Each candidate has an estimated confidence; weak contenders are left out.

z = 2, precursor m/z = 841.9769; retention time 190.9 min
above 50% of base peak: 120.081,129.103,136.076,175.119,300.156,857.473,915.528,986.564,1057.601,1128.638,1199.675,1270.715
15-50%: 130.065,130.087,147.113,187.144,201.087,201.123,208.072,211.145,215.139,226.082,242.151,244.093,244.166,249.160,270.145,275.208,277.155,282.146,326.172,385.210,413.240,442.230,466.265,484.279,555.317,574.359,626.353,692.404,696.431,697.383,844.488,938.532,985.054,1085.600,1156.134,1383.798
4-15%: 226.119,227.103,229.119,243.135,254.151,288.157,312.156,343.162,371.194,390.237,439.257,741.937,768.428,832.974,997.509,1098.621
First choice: EAVLAAAAAAAQAALDKK
Probability: 98%
Alternatives: none found
Mods: none
Formula: C73H127N21O24
Monoisotopic mass: 1681.9363 Da
Precursor mass error: +1.8 ppm
Share of listed intensity explained: 55%
Bonds covered: 13 of 17
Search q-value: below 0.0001
Protein: Putative ATP-dependent RNA helicase DHX57 (Dmel\CG1582, Q9VZ55)
Residues: 227-244
Taxon: Drosophila melanogaster
Neutral mass: 1681.939 Da
Order not shown by the fragments: E1-A2, A11-A13, A14-L15
Fragment ions: {"147.11": "y1", "275.21": "y2", "390.24": "y3", "574.36": "y5", "844.49": "y8", "915.53": "y9", "986.56": "y10", "1057.60": "y11", "1128.64": "y12", "1199.68": "y13", "1270.72": "y14", "1383.80": "y15", "692.40": "y15^2", "741.94": "y16^2", "201.09": "b2", "300.16": "b3", "413.24": "b4", "484.28": "b5", "555.32": "b6", "626.35": "b7", "697.38": "b8", "768.43": "b9", "129.10": "y1-18", "130.09": "y1-17", "282.15": "b3-18", "466.27": "b5-18", "832.97": "precursor-18^2", "201.12": "internal-LD-28", "229.12": "internal-LD", "371.19": "internal-AALD"}

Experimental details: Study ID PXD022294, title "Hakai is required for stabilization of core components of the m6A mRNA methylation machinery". The sample derives from Drosophila melanogaster. Sample conditions: strain: S2R+; material: cells; genotype: control knockdown (lacZ dsRNA). The enzyme used for digestion was trypsin. Instrument and fragmentation method: Q Exactive Plus, HCD.